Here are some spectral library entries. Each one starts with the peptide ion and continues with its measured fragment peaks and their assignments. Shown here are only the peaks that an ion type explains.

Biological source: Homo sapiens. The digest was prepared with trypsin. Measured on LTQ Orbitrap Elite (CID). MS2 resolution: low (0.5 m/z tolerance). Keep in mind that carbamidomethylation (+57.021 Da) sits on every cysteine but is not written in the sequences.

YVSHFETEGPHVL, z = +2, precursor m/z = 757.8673
235.12  0.04 a2+
322.29  0.04 a3+
459.32  0.04 a4+
465.28  0.03 y4+
469.22  0.04 b4-H2O+
487.25  0.06 b4+
522.19  0.15 y5+
523.35  0.03 y5+ 13C
583.46  0.10 y10++
606.37  0.05 a5+
616.29  0.03 b5-H2O+
617.97  0.10 y11-H2O++
626.96  0.36 y11++
634.28  0.13 b5+
642.98  1.00 b11++
651.53  0.03 y6+
692.28  0.45 b12++
846.43  0.03 b7-H2O+
881.49  0.17 y8+
882.48  0.07 y8+ 13C
993.43  0.15 b8+
994.57  0.09 b8+ 13C
1028.57  0.27 y9+
1029.53  0.15 y9+ 13C
1050.57  0.09 b9+
1165.62  0.03 y10+
1234.67  0.02 y11-H2O+
1252.66  0.12 y11+
1253.79  0.03 y11+ 13C
How sure: very strong

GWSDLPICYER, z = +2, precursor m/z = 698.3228
244.20  0.06 b2+
331.19  0.03 b3+
419.65  0.09 y6++
428.23  0.07 b4-H2O+
467.24  0.09 y3+
541.26  0.17 b5-H2O+
542.32  0.06 b5-H2O+ 13C
559.24  0.36 b5+
560.26  0.08 b5+ 13C
576.86  0.11 y9++
627.30  0.15 y4+
628.42  0.02 y4+ 13C
638.32  0.03 b6-H2O+
740.48  0.05 y5+
769.39  0.06 b7+
837.40  1.00 y6+
838.41  0.32 y6+ 13C
929.45  0.06 b8+
930.42  0.03 b8+ 13C
950.48  0.10 y7+
951.55  0.03 y7+ 13C
1065.56  0.04 y8+
1066.52  0.02 y8+ 13C
1152.53  0.23 y9+
1153.54  0.02 y9+ 13C
How sure: very strong

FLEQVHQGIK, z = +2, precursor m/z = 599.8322
233.11  0.43 a2+
242.20  0.05 y2-H2O+
261.18  0.20 b2+
300.22  0.11 y3-NH3+
317.22  0.08 y3+
390.22  0.05 b3+
405.27  0.08 y7++
427.30  0.18 y4-H2O+
428.23  0.20 y4-NH3+
445.29  0.39 y4+
446.36  0.06 y4+ 13C
469.96  0.36 y8++
518.25  0.15 b4+
526.55  0.65 y9++
681.35  0.74 y6+
682.44  0.12 y6+ 13C
754.52  0.37 b6+
755.47  0.06 b6+ 13C
809.51  0.65 y7+
810.57  0.10 y7+ 13C
865.40  0.05 b7-NH3+
882.52  0.11 b7+
920.60  0.07 y8-H2O+
938.42  1.00 y8+
1035.54  0.15 b9-NH3+
1052.65  0.47 b9+
1053.63  0.08 b9+ 13C
How sure: very strong